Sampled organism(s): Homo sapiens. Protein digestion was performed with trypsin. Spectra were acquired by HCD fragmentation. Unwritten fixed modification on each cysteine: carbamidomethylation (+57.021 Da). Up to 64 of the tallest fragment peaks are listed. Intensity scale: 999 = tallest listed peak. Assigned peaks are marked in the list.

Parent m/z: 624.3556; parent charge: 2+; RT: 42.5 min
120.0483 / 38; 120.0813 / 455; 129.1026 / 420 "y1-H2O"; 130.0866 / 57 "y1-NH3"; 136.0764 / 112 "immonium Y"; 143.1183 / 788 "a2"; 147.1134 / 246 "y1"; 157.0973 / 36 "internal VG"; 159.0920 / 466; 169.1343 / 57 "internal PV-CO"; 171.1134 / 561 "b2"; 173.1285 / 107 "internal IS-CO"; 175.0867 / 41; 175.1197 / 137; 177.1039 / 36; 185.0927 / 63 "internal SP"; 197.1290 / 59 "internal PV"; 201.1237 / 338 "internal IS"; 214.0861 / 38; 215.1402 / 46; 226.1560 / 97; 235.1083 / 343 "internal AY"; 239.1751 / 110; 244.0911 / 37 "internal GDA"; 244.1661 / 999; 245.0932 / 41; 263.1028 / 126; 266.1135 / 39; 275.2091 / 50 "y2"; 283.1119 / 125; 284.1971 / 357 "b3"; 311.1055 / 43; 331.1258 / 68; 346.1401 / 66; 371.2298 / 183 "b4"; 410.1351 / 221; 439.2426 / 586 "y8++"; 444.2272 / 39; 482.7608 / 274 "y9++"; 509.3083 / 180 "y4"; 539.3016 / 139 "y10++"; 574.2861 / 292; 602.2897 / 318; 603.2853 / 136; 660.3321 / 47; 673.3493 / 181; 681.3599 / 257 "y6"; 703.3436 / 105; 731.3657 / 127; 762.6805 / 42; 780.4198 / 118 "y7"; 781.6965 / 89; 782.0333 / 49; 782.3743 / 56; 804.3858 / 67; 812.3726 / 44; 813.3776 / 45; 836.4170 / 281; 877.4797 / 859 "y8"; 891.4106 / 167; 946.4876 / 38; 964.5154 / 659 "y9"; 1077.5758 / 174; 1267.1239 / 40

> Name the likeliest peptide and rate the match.
GIISPVGDAYKK (confidence 0.99)

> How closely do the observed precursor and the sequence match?
Error +3.6 ppm vs. calculated m/z 624.3533.

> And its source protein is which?
Nicotinamide/nicotinic acid mononucleotide adenylyltransferase 1 (NMNAT1, Q9HAN9), residues 46 to 57.

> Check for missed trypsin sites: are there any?
Yes: after K11 (1 in all).